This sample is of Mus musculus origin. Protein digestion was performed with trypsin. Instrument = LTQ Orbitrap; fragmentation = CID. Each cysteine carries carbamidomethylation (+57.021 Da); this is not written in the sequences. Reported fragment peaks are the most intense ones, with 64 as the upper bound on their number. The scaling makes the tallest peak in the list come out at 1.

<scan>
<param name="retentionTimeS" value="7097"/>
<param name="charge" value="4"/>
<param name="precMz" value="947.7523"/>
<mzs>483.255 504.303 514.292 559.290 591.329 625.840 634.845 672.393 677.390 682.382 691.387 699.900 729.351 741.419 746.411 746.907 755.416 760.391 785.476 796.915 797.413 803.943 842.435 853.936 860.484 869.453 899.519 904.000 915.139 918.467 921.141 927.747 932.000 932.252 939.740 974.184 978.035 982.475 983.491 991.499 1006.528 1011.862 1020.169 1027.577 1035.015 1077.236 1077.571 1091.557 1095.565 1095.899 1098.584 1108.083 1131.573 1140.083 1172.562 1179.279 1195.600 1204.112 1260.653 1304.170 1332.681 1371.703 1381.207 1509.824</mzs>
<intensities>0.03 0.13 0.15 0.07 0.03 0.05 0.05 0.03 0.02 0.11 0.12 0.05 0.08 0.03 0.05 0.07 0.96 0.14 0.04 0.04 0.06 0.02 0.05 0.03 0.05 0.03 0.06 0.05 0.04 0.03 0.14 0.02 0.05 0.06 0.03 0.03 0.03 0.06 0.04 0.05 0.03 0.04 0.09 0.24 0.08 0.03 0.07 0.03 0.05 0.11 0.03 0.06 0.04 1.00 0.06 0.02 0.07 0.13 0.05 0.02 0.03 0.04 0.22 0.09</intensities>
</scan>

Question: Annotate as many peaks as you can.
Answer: 559.290 = y5+ | 755.416 = y7+ | 869.453 = y8+ | 983.491 = y9+ | 796.915 = y14++ | 853.936 = y15++ | 991.499 = y17++ | 1035.015 = y18++ | 1091.557 = y19++ | 1140.083 = y20++ | 760.391 = y20+++ | 1204.112 = y21++ | 1260.653 = y22++ | 1304.170 = y23++ | 1332.681 = y24++ | 1381.207 = y25++ | 921.141 = y25+++ | 1095.565 = y30+++ | 504.303 = b4+ | 672.393 = b6+ | 785.476 = b7+ | 899.519 = b8+ | 1027.577 = b9+ | 514.292 = b9++ | 591.329 = b11++ | 634.845 = b12++ | 691.387 = b13++ | 1509.824 = b14+ | 803.943 = b15++ | 860.484 = b16++ | 904.000 = b17++ | 1098.584 = b20++ | 1011.862 = b27+++ | 1077.236 = b29+++ | 1108.083 = y20-CH4SO++ | 1131.573 = y20-NH3++ | 1195.600 = y21-NH3++ | 625.840 = b12-H2O++ | 682.382 = b13-H2O++ | 746.411 = b14-H2O++ | 746.907 = b14-NH3++ | 483.255 = internal PGSLQ | 797.413 = y14++ iso1 | 1077.571 = b29+++ iso1 | 1095.899 = y30+++ iso1

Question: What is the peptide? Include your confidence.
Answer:
1. RPLHPALNQPGSLQPLSFQNPVYHLNNPVPAM(ox)PK (99%)

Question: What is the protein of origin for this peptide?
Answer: RAS protein activator like 2 (Rasal2, E9PW37), residues 911 to 944.

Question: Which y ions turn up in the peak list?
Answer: y5, y7, y8, y9, y14, y15, y17, y18, y19, y20, y21, y22, y23, y24, y25 and y30.